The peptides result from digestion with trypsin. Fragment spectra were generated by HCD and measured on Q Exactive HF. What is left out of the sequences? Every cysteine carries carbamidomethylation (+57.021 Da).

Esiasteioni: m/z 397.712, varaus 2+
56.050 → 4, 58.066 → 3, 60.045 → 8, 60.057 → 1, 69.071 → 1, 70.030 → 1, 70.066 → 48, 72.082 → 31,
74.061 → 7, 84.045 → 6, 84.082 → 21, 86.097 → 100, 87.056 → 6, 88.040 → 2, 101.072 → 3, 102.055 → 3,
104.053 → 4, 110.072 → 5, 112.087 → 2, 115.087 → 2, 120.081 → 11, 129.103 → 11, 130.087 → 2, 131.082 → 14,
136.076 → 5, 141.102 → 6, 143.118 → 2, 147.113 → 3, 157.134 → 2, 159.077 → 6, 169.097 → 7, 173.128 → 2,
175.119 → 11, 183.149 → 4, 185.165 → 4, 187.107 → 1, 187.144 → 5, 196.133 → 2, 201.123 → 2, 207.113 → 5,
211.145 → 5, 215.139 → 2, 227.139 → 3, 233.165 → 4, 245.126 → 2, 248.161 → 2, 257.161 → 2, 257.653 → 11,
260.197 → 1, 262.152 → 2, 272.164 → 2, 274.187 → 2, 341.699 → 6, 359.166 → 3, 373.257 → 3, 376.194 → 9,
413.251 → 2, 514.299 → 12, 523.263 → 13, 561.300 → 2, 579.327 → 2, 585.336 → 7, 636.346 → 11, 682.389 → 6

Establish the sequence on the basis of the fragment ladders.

Precursor m/z = 397.712, charge = 2+, neutral mass = 793.409 Da.

y ladder, read from the C-terminal end, beginning with water plus a proton (19.018):
y1 175.119: +156.101 = R
y2 262.152: +87.033 = S
y3 376.194: +114.042 = N
y4 523.263: +147.069 = F
y5 636.346: +113.083 = L/I
From the final y ion to the full peptide (MH+): 158.07 = a mass that would fit A + S, or G + T

Take a proton (1.007) as the start and read the b series from the N-terminus:
b2 159.077: +158.070 = a mass that would fit A + S, or G + T
b3 272.164: +113.087 = L/I

What the steps support is <158.070>LFNSR; they leave the rest open. L = Leu or Ile.

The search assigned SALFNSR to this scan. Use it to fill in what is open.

158.070 Da is SA, whose residues add up to 158.069.
The whole peptide comes to 793.408 Da, against 793.409 measured.

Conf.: 98%
Peaks accounted for:
a1+: 60.045
imm(L/I): 86.097
imm(N): 87.056
imm(R-NH3): 112.087
imm(F): 120.081
a2+: 131.082
b2+: 159.077
y1+: 175.119
y2-NH3+: 245.126
y2+: 262.152
b3+: 272.164
y3-NH3+: 359.166
y3+: 376.194
y4+: 523.263
y5+: 636.346